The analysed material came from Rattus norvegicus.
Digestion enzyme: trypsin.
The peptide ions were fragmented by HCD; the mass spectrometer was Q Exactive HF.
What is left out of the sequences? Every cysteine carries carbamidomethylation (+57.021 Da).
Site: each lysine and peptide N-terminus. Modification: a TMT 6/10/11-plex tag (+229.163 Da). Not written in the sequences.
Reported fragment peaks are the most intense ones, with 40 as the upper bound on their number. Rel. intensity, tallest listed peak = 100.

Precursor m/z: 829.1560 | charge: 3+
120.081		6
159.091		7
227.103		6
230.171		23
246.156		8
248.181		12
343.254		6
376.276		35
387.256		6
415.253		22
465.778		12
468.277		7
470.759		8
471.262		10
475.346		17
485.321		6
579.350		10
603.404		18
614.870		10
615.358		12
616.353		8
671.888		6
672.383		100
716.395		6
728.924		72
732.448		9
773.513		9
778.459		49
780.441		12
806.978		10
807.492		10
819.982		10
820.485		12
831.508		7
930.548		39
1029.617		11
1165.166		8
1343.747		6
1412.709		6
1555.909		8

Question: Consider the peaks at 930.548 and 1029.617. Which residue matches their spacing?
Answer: With a residue mass of 99.068, valine (V) matches the gap of 99.069.

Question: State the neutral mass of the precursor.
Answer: 2484.446 Da, obtained as 3 × (m/z − 1.00728).

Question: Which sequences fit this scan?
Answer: {"WKPVGMADLVTPEQVK": "99%"}

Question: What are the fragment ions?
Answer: 376.276 [y1]; 475.346 [y2]; 603.404 [y3]; 732.448 [y4]; 415.253 [y5 2+]; 930.548 [y6]; 465.778 [y6 2+]; 1029.617 [y7]; 773.513 [b2]; 387.256 [b2 2+]; 485.321 [b4 2+]; 579.350 [b6 2+]; 614.870 [b7 2+]; 1343.747 [b8]; 672.383 [b8 2+]; 728.924 [b9 2+]; 1555.909 [b10]; 778.459 [b10 2+]; 819.982 [b11-H2O 2+]; 227.103 [internal PE]; 159.091 [imm(W)]; 230.171 [whole tag]; 820.485 [b11-H2O 2+ isotope]

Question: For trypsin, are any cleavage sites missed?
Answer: Missed cleavages: none.

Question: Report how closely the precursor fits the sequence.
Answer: The calculated value is m/z 829.1534, and the resulting error is +3.2 ppm.

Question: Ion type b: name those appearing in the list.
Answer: b2, b4, b6, b7, b8, b9 and b10.

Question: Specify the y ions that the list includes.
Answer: y1, y2, y3, y4, y5, y6 and y7.